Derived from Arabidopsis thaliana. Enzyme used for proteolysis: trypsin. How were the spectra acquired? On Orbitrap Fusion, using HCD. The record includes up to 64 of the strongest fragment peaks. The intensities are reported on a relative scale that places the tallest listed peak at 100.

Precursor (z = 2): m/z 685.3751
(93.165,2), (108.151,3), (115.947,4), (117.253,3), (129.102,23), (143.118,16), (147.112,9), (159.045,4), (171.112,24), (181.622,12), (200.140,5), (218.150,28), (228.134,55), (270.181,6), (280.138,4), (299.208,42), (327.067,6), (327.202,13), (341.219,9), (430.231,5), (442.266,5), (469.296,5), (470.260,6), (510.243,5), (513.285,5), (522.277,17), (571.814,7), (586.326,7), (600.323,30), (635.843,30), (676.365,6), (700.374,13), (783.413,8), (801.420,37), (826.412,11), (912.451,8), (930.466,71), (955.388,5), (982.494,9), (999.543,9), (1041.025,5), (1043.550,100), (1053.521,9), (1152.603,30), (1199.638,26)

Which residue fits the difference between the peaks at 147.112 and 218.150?
A gap of 71.038 fits alanine (A), residue mass 71.037.

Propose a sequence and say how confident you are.
VAGVLETNRPDAK
Conf.: 99%

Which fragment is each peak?
147.112 y_1 +K, 218.150 y_2 +A, 430.231 y_4 +PD, 586.326 y_5 +R, 700.374 y_6 +N, 801.420 y_7 +T, 930.466 y_8 +E, 1043.550 y_9 +L, 522.277 y_9^2, 571.814 y_10^2 +V, 1199.638 y_11 +G, 600.323 y_11^2, 635.843 y_12^2 +A, 171.112 b_2 +VA, 228.134 b_3 +G, 327.202 b_4 +V, 1152.603 b_11, 129.102 y_1-H2O, 783.413 y_7-H2O, 912.451 y_8-H2O, 143.118 a_2, 200.140 a_3, 299.208 a_4, 676.365 prec-H2O^2, 270.181 internal GVL, 341.219 internal AGVL

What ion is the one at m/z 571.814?
m/z 571.814: y_10^2, the last 10 residues (VLETNRPDAK), charge 2+.

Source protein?
26S proteasome non-ATPase regulatory subunit 6 homolog (RPN7, Q93Y35), residues 348 to 360.

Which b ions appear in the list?
b2, b3, b4 and b11.

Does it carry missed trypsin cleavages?
No missed cleavages.